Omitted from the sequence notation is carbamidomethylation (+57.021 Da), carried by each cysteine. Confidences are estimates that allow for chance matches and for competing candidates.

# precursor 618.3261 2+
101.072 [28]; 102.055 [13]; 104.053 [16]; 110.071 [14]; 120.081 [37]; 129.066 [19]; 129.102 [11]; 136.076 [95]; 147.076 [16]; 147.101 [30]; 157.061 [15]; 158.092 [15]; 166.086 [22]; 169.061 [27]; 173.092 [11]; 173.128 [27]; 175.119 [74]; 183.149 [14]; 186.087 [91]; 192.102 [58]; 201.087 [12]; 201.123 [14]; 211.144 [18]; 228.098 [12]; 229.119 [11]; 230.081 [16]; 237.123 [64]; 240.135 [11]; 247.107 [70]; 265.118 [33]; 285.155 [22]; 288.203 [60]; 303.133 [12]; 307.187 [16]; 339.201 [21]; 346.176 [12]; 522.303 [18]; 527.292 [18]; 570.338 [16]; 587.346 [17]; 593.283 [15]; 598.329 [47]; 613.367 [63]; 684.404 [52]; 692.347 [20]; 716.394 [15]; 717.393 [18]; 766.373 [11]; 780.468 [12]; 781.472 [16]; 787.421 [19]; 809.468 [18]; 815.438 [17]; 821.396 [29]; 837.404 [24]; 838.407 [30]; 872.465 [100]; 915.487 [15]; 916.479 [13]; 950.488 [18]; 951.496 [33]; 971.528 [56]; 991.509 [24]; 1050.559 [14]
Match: YTVGMAPVELR (prob. 0.99)
Modified residues: none
Mass error: -0.3 ppm
Explained intensity: 45%
Cleavages seen: 7 of 10
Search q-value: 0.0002
Protein: Cilia- and flagella-associated protein 46 (CFAP46, A8ICS9)
Neutral mass: 1234.638 Da
Ions assigned:
175.119,y_1
288.203,y_2
613.367,y_5
307.187,y_5 2+
684.404,y_6
815.438,y_7
872.465,y_8
971.528,y_9
265.118,b_2
158.092,y_1-NH3
247.107,b_2-H2O
346.176,b_3-H2O
237.123,a_2
173.128,int TV-CO
201.123,int TV
229.119,int VE
102.055,E immonium
104.053,M immonium
136.076,Y immonium
Probably co-isolated: GQVLAEDLSFR, charge 2, m/z 617.83; its peaks: b_2 186.087, b_3 285.155, y_4 522.303, y_6 766.373, y_7 837.404, y_8 950.488

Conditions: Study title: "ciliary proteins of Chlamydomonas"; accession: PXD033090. The sample was prepared from Chlamydomonas reinhardtii. Recorded for this sample: strain: 21gr (CC-1690, mt+); genotype: wild type; material: cilia. Proteolytic enzyme: trypsin. MS2 spectra: HCD, acquired on Q Exactive HF.